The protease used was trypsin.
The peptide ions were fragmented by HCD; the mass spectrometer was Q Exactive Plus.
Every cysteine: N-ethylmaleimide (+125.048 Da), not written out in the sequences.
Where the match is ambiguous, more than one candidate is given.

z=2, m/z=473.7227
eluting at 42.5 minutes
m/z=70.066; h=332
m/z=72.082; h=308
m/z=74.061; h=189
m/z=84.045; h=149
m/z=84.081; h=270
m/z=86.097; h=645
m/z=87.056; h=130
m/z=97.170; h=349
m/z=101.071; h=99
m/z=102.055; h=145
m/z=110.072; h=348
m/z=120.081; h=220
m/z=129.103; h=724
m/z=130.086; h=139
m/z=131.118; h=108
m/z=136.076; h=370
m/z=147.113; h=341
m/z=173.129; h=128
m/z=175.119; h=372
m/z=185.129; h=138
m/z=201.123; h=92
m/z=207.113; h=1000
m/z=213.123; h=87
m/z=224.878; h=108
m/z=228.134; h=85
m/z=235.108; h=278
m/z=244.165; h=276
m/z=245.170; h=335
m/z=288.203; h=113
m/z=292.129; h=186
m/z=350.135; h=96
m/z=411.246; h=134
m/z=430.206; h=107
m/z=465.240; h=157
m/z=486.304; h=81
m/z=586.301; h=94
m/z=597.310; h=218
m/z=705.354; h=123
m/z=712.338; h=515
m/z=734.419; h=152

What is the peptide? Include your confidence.
SFN(deam)ADVHR (0.99)

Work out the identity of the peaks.
72.082: imm. V
110.072: imm. H
120.081: imm. F
175.119: y1
207.113: a2
235.108: b2
350.135: b3
411.246: y3
430.206: y7²⁺
597.310: y5
712.338: y6

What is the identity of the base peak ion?
The identity of the m/z 207.113 peak is a2: the first 2 residues (SF), charge 1+, minus CO.

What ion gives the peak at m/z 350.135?
m/z 350.135 corresponds to b3, i.e. the first 3 residues (SFN), charge 1+.

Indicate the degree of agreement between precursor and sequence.
The computed m/z is 473.7225; the error is therefore +0.4 ppm.

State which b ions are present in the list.
b2 and b3.